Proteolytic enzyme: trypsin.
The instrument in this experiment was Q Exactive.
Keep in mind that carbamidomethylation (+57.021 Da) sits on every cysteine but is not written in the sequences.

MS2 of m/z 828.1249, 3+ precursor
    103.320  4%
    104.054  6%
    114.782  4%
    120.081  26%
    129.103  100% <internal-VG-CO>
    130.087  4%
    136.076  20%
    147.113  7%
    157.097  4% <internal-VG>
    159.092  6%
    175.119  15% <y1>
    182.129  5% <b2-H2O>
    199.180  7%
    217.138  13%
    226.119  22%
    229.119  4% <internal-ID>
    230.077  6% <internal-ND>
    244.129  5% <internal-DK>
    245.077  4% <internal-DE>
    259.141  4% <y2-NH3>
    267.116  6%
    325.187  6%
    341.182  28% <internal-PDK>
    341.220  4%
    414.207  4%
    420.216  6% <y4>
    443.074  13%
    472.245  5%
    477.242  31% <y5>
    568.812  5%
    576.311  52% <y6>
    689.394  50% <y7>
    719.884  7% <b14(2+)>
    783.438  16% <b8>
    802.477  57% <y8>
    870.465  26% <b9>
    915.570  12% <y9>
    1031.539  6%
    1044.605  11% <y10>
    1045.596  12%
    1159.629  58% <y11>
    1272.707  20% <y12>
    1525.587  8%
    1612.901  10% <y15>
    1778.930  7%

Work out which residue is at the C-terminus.
Arginine (R).

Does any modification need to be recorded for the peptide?
No, nothing to report.

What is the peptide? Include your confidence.
KALNDAGISPDKIDEILLVGGSTR
Estimated confidence: 0.99

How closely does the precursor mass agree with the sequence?
The error is +3.6 ppm, given a calculated m/z of 828.1219.

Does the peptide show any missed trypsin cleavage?
2 found, after K1 and K12.

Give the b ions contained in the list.
b8, b9 and b14.

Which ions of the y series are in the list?
y1, y4, y5, y6, y7, y8, y9, y10, y11, y12 and y15.